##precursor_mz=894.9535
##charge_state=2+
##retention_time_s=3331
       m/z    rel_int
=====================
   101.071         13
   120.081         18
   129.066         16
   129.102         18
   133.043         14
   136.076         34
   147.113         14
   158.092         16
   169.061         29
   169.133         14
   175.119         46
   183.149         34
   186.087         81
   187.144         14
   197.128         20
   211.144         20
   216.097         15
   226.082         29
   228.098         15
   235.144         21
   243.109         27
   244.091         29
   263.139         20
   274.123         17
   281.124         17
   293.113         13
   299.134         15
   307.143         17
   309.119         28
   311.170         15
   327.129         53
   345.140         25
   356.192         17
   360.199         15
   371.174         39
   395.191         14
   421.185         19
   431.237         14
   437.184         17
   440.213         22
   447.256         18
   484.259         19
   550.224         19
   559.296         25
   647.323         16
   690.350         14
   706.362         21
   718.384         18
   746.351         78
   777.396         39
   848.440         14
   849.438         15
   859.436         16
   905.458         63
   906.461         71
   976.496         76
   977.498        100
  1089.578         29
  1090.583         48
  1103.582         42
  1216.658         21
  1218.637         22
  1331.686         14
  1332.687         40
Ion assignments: 175.119 [y(1)], 360.199 [y(3)], 431.237 [y(4)], 559.296 [y(6)], 706.362 [y(7)], 777.396 [y(8)], 848.440 [y(9)], 905.458 [y(10)], 976.496 [y(11)], 1089.578 [y(12)], 1331.686 [y(14)], 244.091 [b(2)], 345.140 [b(3)], 158.092 [y(1)-NH3], 226.082 [b(2)-H2O], 327.129 [b(3)-H2O], 440.213 [b(4)-H2O], 216.097 [a(2)], 356.192 [LNQ internal], 101.071 [immonium Q], 120.081 [immonium F], 906.461 [y(10) isotope]
Top hit: ENTLNQLAGAAFGAAGQR
Certainty: high
Chemical formula: C75H121N25O26
Monoisotopic mass: 1787.8915 Da
Error: +0.6 ppm
Cleavages seen: 13 of 17
Precursor neutral mass: 1787.892 Da

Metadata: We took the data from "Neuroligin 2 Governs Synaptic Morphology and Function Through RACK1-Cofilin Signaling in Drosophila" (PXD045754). The sample was prepared from Drosophila melanogaster. Pull-down of protein complexes from Drosophila adult head lysates with GFP-Trap agarose or GST antibody plus Protein A/G agarose; trypsin digestion; LC-MS/MS on Q Exactive; searched against UniProt Drosophila proteins. Sample conditions: extract: affinity pull-down. Cleavage enzyme: trypsin. The measurements used Q Exactive as the mass spectrometer and HCD for fragmentation.